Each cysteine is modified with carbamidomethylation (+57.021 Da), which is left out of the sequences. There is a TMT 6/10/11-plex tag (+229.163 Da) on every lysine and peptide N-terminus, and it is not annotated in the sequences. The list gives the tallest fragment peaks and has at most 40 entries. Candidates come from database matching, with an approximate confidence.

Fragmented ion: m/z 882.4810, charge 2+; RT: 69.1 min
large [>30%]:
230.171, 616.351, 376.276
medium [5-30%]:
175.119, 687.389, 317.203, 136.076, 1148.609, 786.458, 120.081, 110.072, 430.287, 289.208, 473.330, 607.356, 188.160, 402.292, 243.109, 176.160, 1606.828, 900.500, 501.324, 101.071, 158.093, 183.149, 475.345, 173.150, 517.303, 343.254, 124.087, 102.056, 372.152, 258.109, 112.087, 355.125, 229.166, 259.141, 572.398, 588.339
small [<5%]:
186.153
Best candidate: SLADAVNQEFLATR
Chance of being right: 99%
Modified residues: only the fixed ones
Calculated mass: 1762.9417 Da
Explained intensity: 70%
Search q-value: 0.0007
Protein match: Desmin (Des, P31001)
Protein's organism: Mus musculus
Neutral mass: 1762.947 Da
Specificity: one end was not made by the enzyme
Identified fragments:
immonium Q	101.07
immonium E	102.06
immonium R-NH3	112.09
immonium F	120.08
y1-NH3+	158.09
y1+	175.12
tag ion	230.17
internal NQ	243.11
internal QE	258.11
y2-NH3+	259.14
a1+	289.21
b1+	317.20
internal NQE	372.15
a2+	402.29
b2+	430.29
a3+	473.33
b3+	501.32
y5+	607.36
b4+	616.35
b5+	687.39
b6+	786.46
b7+	900.50
y10+	1148.61

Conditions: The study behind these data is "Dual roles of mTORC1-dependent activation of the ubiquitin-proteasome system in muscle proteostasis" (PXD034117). Sample: Mus musculus. Sample conditions: material: skeletal muscle. Cleaved with trypsin. The instrument used was Q Exactive HF.